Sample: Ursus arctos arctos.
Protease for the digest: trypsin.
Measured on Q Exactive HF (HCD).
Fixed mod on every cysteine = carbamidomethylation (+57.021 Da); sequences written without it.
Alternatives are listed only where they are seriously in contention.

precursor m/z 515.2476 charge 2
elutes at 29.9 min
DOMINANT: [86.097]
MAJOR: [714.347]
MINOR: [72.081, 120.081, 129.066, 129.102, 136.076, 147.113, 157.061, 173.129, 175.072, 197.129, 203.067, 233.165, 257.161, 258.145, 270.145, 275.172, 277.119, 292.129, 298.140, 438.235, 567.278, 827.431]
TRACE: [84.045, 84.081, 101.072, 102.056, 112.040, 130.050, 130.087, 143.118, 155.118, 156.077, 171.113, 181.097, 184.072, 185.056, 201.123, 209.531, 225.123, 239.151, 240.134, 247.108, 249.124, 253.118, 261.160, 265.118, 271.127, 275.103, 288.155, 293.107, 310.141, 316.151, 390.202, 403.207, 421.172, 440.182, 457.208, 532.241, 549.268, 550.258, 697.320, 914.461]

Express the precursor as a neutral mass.
Neutral mass: 1028.481 Da; formula: (m/z − 1.00728) × 2.

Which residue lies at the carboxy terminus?
Lysine, i.e. K.

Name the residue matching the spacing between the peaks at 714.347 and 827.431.
Difference 113.084, in line with leucine or isoleucine (L/I) (residue mass 113.084).

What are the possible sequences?
N[Deamidated]SLFEYQK
P(correct): 0.99

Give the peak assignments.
{"E-H2O immonium": 84.05, "K-NH3 immonium": 84.08, "L/I immonium": 86.10, "Q immonium": 101.07, "E immonium": 102.06, "F immonium": 120.08, "y1-H2O": 129.10, "y1-NH3": 130.09, "Y immonium": 136.08, "y1": 147.11, "int(SL-CO)": 173.13, "a2": 175.07, "b2-H2O": 185.06, "int(SL)": 201.12, "b2": 203.07, "int(LF-CO)": 233.17, "int(FE-CO)": 249.12, "y2-H2O": 257.16, "y2-NH3": 258.15, "int(LF)": 261.16, "y2": 275.17, "int(FE)": 277.12, "a3": 288.16, "int(YQ)": 292.13, "b3-H2O": 298.14, "b3": 316.15, "int(LFE)": 390.20, "int(EYQ)": 421.17, "y3": 438.24, "int(FEY)": 440.18, "y4-H2O": 549.27, "y4": 567.28, "y5-NH3": 697.32, "y5": 714.35, "y6": 827.43, "y7": 914.46}

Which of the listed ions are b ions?
b2 and b3.